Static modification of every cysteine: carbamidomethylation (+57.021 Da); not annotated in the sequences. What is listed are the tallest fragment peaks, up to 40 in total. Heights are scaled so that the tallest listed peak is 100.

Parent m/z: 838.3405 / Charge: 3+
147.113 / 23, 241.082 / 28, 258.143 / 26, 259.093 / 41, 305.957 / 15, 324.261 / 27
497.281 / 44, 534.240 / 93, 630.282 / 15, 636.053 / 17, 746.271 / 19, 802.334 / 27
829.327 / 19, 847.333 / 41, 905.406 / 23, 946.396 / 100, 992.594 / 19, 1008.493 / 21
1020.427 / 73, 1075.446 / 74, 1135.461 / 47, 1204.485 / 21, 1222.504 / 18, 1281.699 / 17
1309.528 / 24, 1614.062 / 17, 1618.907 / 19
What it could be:
1. KEEEN[Deamidated]DTVEESSDDEEIEEEK (confidence 85%)
Modified residues: deamidation on N5 | Chemical formula: C99H153N23O53 | Intensity explained: 74% | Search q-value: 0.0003 | Protein: Ribosomal L1 domain-containing protein (CELE_F53F4.11, Q20720) | Location: 131-151 | Taxon: Caenorhabditis elegans | Precursor neutral mass: 2512.000 Da | Residues whose order the peaks leave open: K1-E2, E3-D6, E15-I17
Explained peaks:
y1	147.113
y4	534.240
y7	905.406
y8	1020.427
y9	1135.461
y10	1222.504
y11	1309.528
b2	258.143
b6	746.271
b7	847.333
b8	946.396
b9	1075.446
b10	1204.485
b7-H2O	829.327
int(EE-H2O)	241.082
int(EE)	259.093

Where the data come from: The sample originates from Caenorhabditis elegans. The protein sample was treated with trypsin for digestion. Mass spectrometer: Q Exactive. Processing: isotope clusters collapsed and converted to charge 1; other peaks left as measured.